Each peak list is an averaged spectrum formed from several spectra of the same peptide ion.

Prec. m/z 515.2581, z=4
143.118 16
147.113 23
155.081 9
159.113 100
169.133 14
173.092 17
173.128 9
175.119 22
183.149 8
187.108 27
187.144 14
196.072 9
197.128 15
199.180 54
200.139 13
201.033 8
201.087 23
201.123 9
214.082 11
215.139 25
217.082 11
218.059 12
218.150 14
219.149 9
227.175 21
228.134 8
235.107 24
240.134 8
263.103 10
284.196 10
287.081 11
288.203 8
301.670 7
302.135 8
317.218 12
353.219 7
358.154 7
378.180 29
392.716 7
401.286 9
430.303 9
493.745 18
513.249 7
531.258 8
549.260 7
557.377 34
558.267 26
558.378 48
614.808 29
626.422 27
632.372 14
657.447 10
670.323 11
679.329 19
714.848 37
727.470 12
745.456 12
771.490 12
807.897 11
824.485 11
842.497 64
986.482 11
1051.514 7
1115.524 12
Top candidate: LLGC(cam)SVAEIESDRLHC(cam)AK (99%)
Modified residues: carbamidomethylation on C4 and carbamidomethylation on C16 | Formula: C85H144N26O29S2 | Monoisotopic mass: 2057.0034 Da | Matched intensity: 34% | Bonds covered: 13 of 17 | Species: Escherichia coli
Explained peaks:
147.113  y1
199.180  a2
200.139  y2-H2O
201.123  y2-NH3
218.150  y2
227.175  b2
284.196  b3
378.180  y3
392.716  y6++
493.745  y8++
513.249  b5-H2O
531.258  b5
549.260  y9-H2O++
558.267  y9++
614.808  y10++
670.323  y11-H2O++
679.329  y11++
714.848  y12++
807.897  y14++
986.482  y8
1115.524  y9

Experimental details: The sample comes from Escherichia coli. Method used for fragmentation: HCD.